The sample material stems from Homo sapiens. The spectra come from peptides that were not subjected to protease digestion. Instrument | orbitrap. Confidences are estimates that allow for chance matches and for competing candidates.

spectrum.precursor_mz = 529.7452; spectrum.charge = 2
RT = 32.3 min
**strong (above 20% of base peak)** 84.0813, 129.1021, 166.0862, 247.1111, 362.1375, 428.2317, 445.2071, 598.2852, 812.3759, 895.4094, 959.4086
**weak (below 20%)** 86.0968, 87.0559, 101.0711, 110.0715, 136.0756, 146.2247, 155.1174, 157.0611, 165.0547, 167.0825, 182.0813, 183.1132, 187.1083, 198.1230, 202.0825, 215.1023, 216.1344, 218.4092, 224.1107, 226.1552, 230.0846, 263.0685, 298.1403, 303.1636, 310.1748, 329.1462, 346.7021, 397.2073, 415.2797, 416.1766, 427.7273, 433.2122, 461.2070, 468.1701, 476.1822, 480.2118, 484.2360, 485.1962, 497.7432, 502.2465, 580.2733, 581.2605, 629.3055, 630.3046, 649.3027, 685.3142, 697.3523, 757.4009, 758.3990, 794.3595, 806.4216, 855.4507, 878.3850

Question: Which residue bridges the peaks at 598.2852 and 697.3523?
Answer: Observed difference: 99.0671. Matching residue: valine (V). Residue mass: 99.0684.

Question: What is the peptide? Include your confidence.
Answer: {"VM[+15.9949]DVNSSKY": "99%"}

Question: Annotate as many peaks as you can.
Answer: 182.0813 y(1); 310.1748 y(2); 397.2073 y(3); 484.2360 y(4); 598.2852 y(5); 697.3523 y(6); 812.3759 y(7); 959.4086 y(8); 480.2118 y(8)++; 247.1111 b(2); 362.1375 b(3); 461.2070 b(4); 580.2733 y(5)-H2O; 581.2605 y(5)-NH3; 794.3595 y(7)-H2O; 895.4094 y(8)-CH4SO; 183.1132 b(2)-CH4SO; 298.1403 b(3)-CH4SO; 685.3142 b(7)-CH4SO; 433.2122 a(4); 497.7432 parent-CH4SO++; 303.1636 internal SSK; 329.1462 internal DVN; 416.1766 internal DVNS; 476.1822 internal M[+15.9949]DVN; 84.0813 imm(K-NH3); 87.0559 imm(N); 136.0756 imm(Y)

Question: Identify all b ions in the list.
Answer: b2, b3 and b4.